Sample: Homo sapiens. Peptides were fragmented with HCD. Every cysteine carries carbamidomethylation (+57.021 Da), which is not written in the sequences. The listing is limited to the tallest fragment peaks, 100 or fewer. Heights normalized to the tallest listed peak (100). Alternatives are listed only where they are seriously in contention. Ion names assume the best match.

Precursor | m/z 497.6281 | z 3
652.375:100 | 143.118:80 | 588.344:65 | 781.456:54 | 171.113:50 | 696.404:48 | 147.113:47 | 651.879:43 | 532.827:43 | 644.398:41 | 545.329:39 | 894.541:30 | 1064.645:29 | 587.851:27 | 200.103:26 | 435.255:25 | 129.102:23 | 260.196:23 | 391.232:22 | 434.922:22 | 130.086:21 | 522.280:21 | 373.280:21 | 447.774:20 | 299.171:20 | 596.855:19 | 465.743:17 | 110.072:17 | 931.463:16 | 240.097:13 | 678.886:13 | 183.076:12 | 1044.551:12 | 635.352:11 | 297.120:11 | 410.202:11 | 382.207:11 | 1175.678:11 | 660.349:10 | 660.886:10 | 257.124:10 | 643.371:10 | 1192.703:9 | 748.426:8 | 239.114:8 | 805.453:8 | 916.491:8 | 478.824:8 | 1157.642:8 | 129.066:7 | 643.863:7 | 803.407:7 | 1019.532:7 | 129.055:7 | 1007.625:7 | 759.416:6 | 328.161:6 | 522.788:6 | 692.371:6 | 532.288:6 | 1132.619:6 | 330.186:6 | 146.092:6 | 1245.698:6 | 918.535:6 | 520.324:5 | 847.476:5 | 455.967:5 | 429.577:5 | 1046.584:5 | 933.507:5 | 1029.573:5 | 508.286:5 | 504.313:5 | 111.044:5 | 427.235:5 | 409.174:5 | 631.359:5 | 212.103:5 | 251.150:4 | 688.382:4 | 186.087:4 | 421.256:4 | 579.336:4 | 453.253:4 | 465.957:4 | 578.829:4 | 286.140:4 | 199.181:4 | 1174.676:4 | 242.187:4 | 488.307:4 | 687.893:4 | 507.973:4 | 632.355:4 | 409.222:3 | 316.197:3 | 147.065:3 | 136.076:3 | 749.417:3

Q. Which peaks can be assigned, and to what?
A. 147.113 [y1] | 260.196 [y2] | 373.280 [y3] | 488.307 [y4] | 545.329 [y5] | 644.398 [y6] | 781.456 [y7] | 391.232 [y7(2+)] | 894.541 [y8] | 447.774 [y8(2+)] | 1007.625 [y9] | 504.313 [y9(2+)] | 1064.645 [y10] | 532.827 [y10(2+)] | 1192.703 [y11] | 596.855 [y11(2+)] | 660.886 [y12(2+)] | 696.404 [y13(2+)] | 171.113 [b2] | 299.171 [b3] | 847.476 [b8] | 129.102 [y1-H2O] | 130.086 [y1-NH3] | 242.187 [y2-H2O] | 1175.678 [y11-NH3] | 587.851 [y11-H2O(2+)] | 588.344 [y11-NH3(2+)] | 651.879 [y12-H2O(2+)] | 652.375 [y12-NH3(2+)] | 687.893 [y13-NH3(2+)] | 409.222 [b4-H2O] | 410.202 [b4-NH3] | 143.118 [a2] | 186.087 [internal-QG] | 200.103 [internal-AQ] | 251.150 [internal-LH] | 257.124 [internal-QQ] | 286.140 [internal-GDI] | 328.161 [internal-AQQ] | 421.256 [internal-GLLH] | 110.072 [immonium H]

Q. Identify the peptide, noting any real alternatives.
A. VAQQGLLHVGDIIK (confidence 99%)

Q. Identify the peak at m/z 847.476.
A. mz=847.476; ion=b8; description=the first 8 residues (VAQQGLLH), charge 1+